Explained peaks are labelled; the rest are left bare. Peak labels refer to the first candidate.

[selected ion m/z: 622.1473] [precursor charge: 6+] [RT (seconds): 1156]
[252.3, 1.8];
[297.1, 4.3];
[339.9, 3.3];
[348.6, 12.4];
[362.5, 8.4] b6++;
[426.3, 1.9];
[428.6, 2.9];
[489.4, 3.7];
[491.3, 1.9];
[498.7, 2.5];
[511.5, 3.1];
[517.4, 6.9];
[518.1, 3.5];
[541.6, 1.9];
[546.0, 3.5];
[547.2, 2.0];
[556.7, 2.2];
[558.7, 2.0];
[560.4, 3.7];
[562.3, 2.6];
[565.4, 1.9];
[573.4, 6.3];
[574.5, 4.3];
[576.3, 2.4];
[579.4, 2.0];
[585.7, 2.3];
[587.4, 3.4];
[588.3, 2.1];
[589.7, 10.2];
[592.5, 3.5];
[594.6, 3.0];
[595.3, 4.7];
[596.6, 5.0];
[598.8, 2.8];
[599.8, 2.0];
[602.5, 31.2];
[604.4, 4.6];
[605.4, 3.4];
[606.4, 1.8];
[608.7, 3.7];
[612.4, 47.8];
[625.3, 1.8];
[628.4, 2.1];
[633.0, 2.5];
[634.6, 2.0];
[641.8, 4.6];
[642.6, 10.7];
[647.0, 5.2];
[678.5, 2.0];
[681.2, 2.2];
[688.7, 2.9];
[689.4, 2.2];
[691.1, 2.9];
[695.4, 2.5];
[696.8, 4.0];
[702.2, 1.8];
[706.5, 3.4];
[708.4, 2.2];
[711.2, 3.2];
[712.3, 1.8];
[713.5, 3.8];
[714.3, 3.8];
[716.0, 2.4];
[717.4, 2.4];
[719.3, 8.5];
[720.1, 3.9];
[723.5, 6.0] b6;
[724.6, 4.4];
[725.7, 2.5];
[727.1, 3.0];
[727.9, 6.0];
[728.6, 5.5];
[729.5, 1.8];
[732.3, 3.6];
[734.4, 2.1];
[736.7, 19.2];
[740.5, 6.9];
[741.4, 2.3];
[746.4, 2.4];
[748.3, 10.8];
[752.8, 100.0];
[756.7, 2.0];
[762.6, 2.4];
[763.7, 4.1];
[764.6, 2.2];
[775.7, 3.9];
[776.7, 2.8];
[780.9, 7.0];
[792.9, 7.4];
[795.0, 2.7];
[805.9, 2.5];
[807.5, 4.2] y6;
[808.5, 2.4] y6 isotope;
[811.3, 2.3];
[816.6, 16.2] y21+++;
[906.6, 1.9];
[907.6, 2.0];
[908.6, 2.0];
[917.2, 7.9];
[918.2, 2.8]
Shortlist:
* HNMKVLPGMHHPIQM(+15.99)KPADSEKNNAVEDRKLF (confidence 0.90)
* HNMKVLPGM(+15.99)HHPIQMKPADSEKNNAVEDRKLF (confidence 0.05)
Modifications: oxidation on M15; Calculated mass: 3726.8545 Da; Matched intensity: 7%; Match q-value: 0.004; From protein: CUGBP Elav-like family member 1 (CELF1, Q92879); Taxon: Homo sapiens

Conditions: The material is from Homo sapiens. Conditions of this sample: strain: MCF-10A; material: cells, GFP-CELF1 immunoprecipitate gel band; genotype: overexpression of GFP-tagged wild-type CELF1; extract: chymotrypsin digest. Peptides were generated by digestion with chymotrypsin. Tandem mass spectra were obtained on Orbitrap Fusion Lumos by means of CID fragmentation. The fragment scans are low resolution (about ±0.5 m/z).